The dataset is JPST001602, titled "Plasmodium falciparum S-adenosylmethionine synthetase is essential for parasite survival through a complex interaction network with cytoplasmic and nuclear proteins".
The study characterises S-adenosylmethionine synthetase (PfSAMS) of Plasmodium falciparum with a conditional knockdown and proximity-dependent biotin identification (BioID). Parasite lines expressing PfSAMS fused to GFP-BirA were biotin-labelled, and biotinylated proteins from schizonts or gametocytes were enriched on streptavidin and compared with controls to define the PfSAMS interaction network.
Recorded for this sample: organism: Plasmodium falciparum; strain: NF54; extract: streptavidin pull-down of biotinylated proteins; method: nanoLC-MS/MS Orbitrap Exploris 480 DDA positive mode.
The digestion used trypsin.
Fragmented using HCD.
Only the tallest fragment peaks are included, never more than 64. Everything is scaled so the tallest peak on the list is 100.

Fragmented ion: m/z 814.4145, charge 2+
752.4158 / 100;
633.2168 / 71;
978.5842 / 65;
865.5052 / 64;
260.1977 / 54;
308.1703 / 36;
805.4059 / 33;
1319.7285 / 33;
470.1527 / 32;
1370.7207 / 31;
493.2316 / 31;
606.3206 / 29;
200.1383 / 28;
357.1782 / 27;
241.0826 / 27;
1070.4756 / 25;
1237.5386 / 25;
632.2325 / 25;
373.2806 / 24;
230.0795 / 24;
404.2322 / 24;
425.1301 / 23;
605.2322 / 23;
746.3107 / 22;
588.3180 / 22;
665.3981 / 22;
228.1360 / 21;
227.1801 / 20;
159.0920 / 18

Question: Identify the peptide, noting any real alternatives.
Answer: QEDNYLISYEILK
Posterior probability: 0.99

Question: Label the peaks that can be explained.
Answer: 230.0795 -> internal DN | 241.0826 -> b2-NH3 | 260.1977 -> y2 | 373.2806 -> y3 | 470.1527 -> b4-NH3 | 493.2316 -> internal ISYE | 632.2325 -> b5-H2O | 633.2168 -> b5-NH3 | 665.3981 -> y5 | 746.3107 -> b6-NH3 | 752.4158 -> y6 | 805.4059 -> precursor-H2O²⁺ | 865.5052 -> y7 | 978.5842 -> y8 | 1237.5386 -> b10-H2O | 1370.7207 -> y11

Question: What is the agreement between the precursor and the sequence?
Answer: Since the calculated m/z is 814.4143, the error works out to +0.2 ppm.